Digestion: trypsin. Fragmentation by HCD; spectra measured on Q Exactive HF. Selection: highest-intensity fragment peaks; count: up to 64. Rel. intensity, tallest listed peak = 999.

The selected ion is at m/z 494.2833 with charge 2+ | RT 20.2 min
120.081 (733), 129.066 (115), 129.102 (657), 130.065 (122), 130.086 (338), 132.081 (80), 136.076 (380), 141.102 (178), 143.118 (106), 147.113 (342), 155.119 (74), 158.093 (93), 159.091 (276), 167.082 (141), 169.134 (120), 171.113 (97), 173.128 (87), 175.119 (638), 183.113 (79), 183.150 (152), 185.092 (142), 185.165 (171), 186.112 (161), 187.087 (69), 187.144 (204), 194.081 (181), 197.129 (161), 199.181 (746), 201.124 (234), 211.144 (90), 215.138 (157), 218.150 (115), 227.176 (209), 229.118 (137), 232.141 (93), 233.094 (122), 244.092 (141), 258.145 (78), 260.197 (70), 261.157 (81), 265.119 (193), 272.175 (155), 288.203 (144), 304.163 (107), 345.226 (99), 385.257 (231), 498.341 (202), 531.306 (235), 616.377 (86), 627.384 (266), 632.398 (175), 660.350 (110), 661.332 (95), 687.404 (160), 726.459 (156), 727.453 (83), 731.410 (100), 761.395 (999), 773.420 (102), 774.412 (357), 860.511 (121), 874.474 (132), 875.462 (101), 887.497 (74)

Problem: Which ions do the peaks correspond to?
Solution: 175.119: y(1) +R, 232.141: y(2) +G, 345.226: y(3) +I, 531.306: y(4) +W, 660.350: y(5) +E, 761.395: y(6) +T, 874.474: y(7) +I, 227.176: b(2) +II, 158.093: y(1)-NH3, 199.181: a(2), 159.091: imm(W)

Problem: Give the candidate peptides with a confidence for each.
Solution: IITEWIGR (99%)

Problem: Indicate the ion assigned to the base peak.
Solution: It is y(6) at m/z 761.395: the last 6 residues (TEWIGR), charge 1+.

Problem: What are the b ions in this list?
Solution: b2.

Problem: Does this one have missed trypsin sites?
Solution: No missed sites.

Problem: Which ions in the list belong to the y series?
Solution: y1, y2, y3, y4, y5, y6 and y7.